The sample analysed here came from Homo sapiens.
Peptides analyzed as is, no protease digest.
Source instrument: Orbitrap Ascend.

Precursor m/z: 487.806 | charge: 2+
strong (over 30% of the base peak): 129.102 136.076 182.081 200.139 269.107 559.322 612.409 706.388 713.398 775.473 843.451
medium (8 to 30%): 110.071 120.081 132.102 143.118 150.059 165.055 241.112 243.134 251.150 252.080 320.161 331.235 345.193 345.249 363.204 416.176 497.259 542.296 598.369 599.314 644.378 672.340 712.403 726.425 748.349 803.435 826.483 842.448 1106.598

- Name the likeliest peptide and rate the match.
  AKYPAIKAL (prob. 99%)

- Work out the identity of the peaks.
  136.076 -> imm(Y); 612.409 -> y6; 775.473 -> y7; 200.139 -> b2; 363.204 -> b3; 132.102 -> y1; 331.235 -> y3; 345.193 -> b3-H2O; 826.483 -> b8-NH3; 644.378 -> b6